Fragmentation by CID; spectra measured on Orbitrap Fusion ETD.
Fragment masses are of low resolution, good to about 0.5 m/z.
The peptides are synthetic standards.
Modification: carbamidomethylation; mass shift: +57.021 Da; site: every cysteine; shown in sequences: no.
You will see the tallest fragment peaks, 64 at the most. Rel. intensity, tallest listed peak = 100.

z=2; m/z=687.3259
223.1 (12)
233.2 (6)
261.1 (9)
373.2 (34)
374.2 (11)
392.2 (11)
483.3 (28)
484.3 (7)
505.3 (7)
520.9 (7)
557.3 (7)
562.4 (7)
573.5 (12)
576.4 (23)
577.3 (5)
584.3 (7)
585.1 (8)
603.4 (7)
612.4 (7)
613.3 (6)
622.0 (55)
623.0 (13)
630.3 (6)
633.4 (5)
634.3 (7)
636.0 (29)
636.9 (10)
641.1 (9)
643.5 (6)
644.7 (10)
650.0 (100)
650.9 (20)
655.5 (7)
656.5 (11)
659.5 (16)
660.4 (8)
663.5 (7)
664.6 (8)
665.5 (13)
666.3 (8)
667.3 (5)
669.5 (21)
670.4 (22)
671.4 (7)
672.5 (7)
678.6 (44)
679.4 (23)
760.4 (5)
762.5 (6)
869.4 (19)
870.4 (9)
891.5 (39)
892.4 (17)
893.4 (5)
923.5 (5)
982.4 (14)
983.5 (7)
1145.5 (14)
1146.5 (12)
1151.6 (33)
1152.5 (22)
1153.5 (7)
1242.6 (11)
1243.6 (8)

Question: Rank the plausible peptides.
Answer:
1) MPYLKEEPYFG 0.99

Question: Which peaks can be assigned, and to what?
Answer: 650.0 = b10^2+, 622.0 = y10^2+, 678.6 = parent-H2O^2+, 891.5 = b7, 1151.6 = b9, 483.3 = y4, 576.4 = b9^2+, 1152.5 = b9 13C, 869.4 = y7, 892.4 = b7 13C, 982.4 = y8, 1145.5 = y9, 573.5 = y9^2+, 223.1 = y2, 1146.5 = y9 13C, 392.2 = b3, 1242.6 = y10, 870.4 = y7 13C, 1243.6 = y10 13C, 505.3 = b4, 484.3 = y4 13C, 612.4 = y5, 983.5 = y8 13C, 762.5 = b6, 633.4 = b5

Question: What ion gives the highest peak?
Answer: The ion b10^2+ gives the peak at m/z 650.0; it corresponds to the first 10 residues (MPYLKEEPYF), charge 2+.

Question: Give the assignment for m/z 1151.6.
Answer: What appears at m/z 1151.6 is b9, namely the first 9 residues (MPYLKEEPY), charge 1+.

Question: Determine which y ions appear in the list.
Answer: y2, y4, y5, y7, y8, y9 and y10.